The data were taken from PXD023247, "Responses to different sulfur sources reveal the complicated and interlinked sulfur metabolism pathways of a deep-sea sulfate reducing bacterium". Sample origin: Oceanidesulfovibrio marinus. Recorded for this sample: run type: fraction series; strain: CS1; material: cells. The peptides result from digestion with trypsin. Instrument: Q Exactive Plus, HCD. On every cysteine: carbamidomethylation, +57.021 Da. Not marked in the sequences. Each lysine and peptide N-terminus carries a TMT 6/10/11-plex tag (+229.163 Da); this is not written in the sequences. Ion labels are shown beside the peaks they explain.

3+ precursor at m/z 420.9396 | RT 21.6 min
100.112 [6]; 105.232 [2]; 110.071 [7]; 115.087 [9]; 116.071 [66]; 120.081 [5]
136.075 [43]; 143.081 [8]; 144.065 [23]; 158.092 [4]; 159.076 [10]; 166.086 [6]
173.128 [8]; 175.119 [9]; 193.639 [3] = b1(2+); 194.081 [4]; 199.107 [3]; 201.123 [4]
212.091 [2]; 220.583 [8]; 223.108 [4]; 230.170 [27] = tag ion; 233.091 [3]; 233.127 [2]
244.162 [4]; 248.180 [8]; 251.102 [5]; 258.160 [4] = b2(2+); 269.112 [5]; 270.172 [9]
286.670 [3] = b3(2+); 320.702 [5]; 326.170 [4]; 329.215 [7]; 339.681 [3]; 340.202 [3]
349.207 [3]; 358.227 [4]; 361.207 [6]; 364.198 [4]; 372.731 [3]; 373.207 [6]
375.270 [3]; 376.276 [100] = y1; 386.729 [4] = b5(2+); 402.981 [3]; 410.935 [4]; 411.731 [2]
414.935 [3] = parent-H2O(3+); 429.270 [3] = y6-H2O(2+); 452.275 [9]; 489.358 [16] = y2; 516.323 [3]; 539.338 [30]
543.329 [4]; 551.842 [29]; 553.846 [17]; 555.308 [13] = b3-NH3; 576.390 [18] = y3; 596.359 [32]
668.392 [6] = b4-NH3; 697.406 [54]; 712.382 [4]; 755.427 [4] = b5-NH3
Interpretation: REGISLK, confident, 99%
Monoisotopic mass: 1259.7967 Da
Share of listed intensity explained: 29%
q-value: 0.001
Residues whose order the peaks leave open: none